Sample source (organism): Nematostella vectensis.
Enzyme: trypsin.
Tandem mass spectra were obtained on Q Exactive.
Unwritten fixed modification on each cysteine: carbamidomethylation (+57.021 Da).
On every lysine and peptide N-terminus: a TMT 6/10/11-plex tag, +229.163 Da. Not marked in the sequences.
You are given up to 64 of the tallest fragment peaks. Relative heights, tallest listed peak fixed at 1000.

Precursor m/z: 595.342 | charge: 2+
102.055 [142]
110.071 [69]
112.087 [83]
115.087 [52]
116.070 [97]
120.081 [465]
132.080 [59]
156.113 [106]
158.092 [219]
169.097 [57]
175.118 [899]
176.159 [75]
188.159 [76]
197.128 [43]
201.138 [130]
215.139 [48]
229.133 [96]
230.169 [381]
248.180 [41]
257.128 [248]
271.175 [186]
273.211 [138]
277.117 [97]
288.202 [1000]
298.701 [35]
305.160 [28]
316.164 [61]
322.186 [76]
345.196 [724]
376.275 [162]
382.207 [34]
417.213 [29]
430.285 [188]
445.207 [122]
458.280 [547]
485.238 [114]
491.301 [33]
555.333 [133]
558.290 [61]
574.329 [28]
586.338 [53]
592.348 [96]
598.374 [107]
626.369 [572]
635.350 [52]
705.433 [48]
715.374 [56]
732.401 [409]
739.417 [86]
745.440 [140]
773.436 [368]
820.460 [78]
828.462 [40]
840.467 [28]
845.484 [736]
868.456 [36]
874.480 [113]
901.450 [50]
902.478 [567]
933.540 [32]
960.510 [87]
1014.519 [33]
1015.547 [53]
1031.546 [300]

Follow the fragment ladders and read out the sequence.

Precursor at m/z 595.342 and 2+, hence neutral mass 1188.669 Da.

Here is the y series, read from the C-terminus and starting from water plus a proton (19.018):
y1 175.118: +156.100 = R
y2 288.202: +113.084 = L/I
y 635.350: +347.148 = a stretch of undetermined residues
y 732.401: +97.051 = P
y 845.484: +113.083 = L/I
From the last y ion to the whole peptide (MH+): 344.19 = D with the terminal +229.16

From a start of one proton (1.007), the b ions read from the N-terminal end:
b1 345.196: +344.189 = D with the terminal +229.16
b2 458.280: +113.084 = L/I
b3 555.333: +97.053 = P
b4 626.369: +71.036 = A
b5 773.436: +147.067 = F
b6 902.478: +129.042 = E
From the last b ion to the whole peptide (MH+ - H2O): 269.19 = a gap that fits L/I + R (order open)

The spectrum matches DLPAFELR, whose calculated mass is 1188.671 Da. The ladders do not distinguish L from I.

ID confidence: near certain
Assignments:
288.202,y2
175.118,y1
845.484,y7
345.196,b1
626.369,b4
902.478,b6
458.280,b2
120.081,immonium F
732.401,y6
230.169,whole tag
773.436,b5
158.092,y1-17
430.285,a2
271.175,y2-17
102.055,immonium E
745.440,a5
555.333,b3
445.207,int PAFE
874.480,a6
598.374,a4
277.117,int FE
112.087,immonium R-17
558.290,int PAFEL
316.164,int PAF
169.097,int PA
715.374,y6-17
586.338,precursor-18^2+
635.350,y5
828.462,y7-17